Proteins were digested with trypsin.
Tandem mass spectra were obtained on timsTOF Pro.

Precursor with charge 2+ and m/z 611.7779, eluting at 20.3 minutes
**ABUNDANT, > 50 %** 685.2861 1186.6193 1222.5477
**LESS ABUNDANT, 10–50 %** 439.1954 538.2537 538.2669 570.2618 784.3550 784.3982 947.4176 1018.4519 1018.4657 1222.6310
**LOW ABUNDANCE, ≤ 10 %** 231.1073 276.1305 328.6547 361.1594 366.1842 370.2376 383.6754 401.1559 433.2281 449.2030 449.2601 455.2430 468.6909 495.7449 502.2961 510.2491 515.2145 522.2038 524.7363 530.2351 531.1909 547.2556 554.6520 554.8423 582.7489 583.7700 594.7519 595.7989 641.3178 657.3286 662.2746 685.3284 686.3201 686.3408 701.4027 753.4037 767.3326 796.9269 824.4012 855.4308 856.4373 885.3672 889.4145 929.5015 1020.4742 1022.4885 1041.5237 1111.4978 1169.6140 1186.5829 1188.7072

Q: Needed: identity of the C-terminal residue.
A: E, that is, glutamate.

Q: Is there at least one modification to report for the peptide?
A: Negative.

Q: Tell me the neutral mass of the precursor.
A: Computed: 1221.541 Da. Method: (m/z − 1.00728) × 2.

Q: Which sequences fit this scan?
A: GFAYVDHERE
ID confidence: 0.99

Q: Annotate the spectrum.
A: precursor = 1222.55 | y5 = 685.29 | y7 = 947.42 | y4 = 570.26 | y6 = 784.36 | b9++ = 538.25 | y8 = 1018.47 | b4 = 439.20 | b5 = 538.27 | b3 = 276.13 | y6-NH3 = 767.33 | AYVD internal = 449.20 | y6-H2O++ = 383.68